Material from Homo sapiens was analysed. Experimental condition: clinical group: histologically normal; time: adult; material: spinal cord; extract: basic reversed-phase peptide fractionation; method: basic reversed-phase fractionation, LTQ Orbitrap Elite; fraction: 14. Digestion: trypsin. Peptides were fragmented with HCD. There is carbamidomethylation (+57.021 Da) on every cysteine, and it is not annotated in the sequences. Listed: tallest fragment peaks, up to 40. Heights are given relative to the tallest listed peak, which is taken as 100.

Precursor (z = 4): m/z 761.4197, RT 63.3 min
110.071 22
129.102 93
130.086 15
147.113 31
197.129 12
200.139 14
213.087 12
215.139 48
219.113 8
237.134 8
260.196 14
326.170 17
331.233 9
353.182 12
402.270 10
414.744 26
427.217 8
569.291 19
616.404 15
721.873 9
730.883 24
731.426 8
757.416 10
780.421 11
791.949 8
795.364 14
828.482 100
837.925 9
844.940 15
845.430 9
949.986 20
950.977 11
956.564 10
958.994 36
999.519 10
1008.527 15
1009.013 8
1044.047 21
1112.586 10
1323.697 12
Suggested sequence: ELQEQLARQQVHVELDVAKPDLTAALK
Conf.: 99%
Mods: none
Elemental formula: C133H224N38O43
Cleavages seen: 14 of 26
From protein: Glial fibrillary acidic protein (GFAP, P14136)
Neutral mass: 3041.650 Da
Order not fixed by the main ion series: E1-V11, L15-D16, L22-T23
Ions assigned: [(110.071, "Imm-H"), (129.102, "y1-H2O"), (130.086, "y1-NH3"), (147.113, "y1"), (200.139, "internal AK"), (213.087, "internal PD"), (215.139, "a2"), (237.134, "internal VH"), (260.196, "y2"), (326.170, "internal PDL"), (331.233, "y3"), (353.182, "b3-H2O"), (402.270, "y4"), (414.744, "y8^2"), (427.217, "internal PDLT"), (569.291, "internal PDLTAA"), (616.404, "y6"), (721.873, "b12-H2O^2"), (730.883, "b12^2"), (731.426, "y7"), (780.421, "b13^2"), (791.949, "y15^2"), (828.482, "y8"), (844.940, "b14^2"), (949.986, "b16-H2O^2"), (958.994, "b16^2"), (999.519, "b17-H2O^2"), (1008.527, "b17^2"), (1044.047, "b18^2"), (1323.697, "b11")]